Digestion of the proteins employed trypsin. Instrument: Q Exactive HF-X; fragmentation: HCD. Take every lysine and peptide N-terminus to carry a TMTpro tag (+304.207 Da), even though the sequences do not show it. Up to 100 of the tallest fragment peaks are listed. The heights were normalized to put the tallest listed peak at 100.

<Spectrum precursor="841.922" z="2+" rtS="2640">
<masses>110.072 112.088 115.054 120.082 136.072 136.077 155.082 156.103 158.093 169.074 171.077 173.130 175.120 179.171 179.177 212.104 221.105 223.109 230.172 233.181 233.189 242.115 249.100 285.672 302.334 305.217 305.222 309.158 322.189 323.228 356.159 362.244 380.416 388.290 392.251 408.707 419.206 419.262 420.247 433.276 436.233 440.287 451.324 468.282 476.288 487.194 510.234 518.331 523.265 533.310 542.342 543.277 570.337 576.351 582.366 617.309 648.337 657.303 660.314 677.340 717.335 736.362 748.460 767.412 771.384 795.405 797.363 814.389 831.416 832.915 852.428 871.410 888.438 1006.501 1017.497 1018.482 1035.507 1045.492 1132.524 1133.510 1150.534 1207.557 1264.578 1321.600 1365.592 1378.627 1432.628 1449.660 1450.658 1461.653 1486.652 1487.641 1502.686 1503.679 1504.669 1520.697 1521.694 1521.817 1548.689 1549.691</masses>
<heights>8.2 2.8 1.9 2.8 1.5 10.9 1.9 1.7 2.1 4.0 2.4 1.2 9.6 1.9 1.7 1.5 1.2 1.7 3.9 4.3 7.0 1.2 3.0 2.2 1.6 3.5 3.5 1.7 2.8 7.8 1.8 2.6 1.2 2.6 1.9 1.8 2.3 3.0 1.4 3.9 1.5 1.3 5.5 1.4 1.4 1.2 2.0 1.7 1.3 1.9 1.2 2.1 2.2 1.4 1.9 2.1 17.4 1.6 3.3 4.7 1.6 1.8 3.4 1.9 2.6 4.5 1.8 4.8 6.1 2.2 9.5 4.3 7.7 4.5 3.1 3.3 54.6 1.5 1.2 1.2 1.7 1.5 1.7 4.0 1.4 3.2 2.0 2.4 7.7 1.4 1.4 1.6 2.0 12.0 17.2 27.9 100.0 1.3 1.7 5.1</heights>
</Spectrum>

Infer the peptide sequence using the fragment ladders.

The precursor m/z of 841.922 at charge 2+ translates to a neutral mass of 1681.829 Da.

y-ion series, C-terminus onward, starting at 19.018 (water plus a proton):
y1 175.120: +156.102 = R
y2 322.189: +147.069 = F
y3 436.233: +114.044 = N
y4 523.265: +87.032 = S
y6 677.340: +154.075 = possibly G + P (order not shown)
y8 831.416: +154.076 = possibly G + P (order not shown)
y9 888.438: +57.022 = G
y10 1035.507: +147.069 = F
y11 1150.534: +115.027 = tentatively D
y12 1207.557: +57.023 = G
y13 1264.578: +57.021 = G
y14 1321.600: +57.022 = G
Going from the last y ion to the whole peptide (MH+): 361.24 = G with the terminal +304.21

We read the b series from the N-terminus, starting from a proton (1.007):
b? 419.262: +418.255 = tentatively N, or G + G, after taking off the terminal +304.21
b? 648.337: +229.075 = possibly D + N (order not shown)
b? 795.405: +147.068 = F
b? 852.428: +57.023 = G
b? 1006.501: +154.073 = possibly G + P (order not shown)

What the steps support is GGGG[gap 115.027]FG[gap 154.073][gap 154.075]SNFR; they leave the rest open.

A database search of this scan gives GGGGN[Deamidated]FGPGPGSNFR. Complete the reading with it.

N[Deamidated] weighs 115.027, for the gap of 115.027.
PG weighs 154.074, for the gap of 154.073.
PG weighs 154.074, for the gap of 154.075.
Total: 1681.813 Da calculated, 1681.829 Da from the precursor.

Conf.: 99%
Peak labels:
112.088,R-17 immonium
120.082,F immonium
158.093,y1-17
175.120,y1
212.104,internal GPG
242.115,internal PGS
305.217,intact tag
309.158,internal GPGP
322.189,y2
356.159,internal PGSN
419.206,y3-17
419.262,b2
436.233,y3
510.234,internal PGPGSN
523.265,y4
648.337,b5
660.314,y6-17
677.340,y6
717.335,y7-17
795.405,b6
814.389,y8-17
831.416,y8
832.915,parent-18^2+
852.428,b7
871.410,y9-17
888.438,y9
1006.501,b9
1017.497,y10-18
1018.482,y10-17
1035.507,y10
1132.524,y11-18
1133.510,y11-17
1150.534,y11
1207.557,y12
1264.578,y13
1321.600,y14